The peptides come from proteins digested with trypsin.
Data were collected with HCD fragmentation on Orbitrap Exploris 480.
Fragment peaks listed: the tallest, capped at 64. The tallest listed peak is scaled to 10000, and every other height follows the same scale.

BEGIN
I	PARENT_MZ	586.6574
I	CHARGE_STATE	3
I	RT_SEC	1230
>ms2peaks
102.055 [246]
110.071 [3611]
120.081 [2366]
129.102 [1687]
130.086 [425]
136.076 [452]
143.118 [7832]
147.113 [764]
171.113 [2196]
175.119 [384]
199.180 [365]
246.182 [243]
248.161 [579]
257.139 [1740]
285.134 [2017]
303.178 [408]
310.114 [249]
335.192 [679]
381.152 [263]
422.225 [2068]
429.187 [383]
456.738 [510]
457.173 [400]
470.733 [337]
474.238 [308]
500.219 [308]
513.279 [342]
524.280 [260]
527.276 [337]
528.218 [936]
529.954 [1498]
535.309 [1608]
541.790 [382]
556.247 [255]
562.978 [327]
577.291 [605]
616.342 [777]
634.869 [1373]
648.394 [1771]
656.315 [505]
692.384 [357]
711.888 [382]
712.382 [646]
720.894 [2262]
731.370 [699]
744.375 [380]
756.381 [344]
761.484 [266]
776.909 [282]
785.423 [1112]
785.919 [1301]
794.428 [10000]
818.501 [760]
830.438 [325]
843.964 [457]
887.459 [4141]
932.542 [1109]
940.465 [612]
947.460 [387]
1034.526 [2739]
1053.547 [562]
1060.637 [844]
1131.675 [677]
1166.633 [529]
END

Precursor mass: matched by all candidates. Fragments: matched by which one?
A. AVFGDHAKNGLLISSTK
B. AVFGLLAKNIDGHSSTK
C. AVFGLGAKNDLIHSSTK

(A)

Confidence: confident
Fragment annotation: {"immonium H": 110.071, "immonium F": 120.081, "y1-18": 129.102, "y1-17": 130.086, "a2": 143.118, "y1": 147.113, "b2": 171.113, "y2": 248.161, "int(GDH)": 310.114, "y3": 335.192, "int(GDHA)": 381.152, "y4": 422.225, "b9^2": 470.733, "y15^3": 529.954, "y5": 535.309, "y16^3": 562.978, "y12^2": 634.869, "y6": 648.394, "y13^2": 692.384, "y14-18^2": 711.888, "b14^2": 712.382, "y14^2": 720.894, "y7": 761.484, "y15-18^2": 785.423, "y15-17^2": 785.919, "y15^2": 794.428, "y8": 818.501, "y16^2": 843.964, "y9": 932.542, "b9": 940.465, "y10": 1060.637, "y11": 1131.675}
Probably mixed in: HFGVDLEQAR (2+), giving y1 175.119, b2 285.134, y5 616.342, y6 731.370, y7 830.438, y8 887.459, y9 1034.526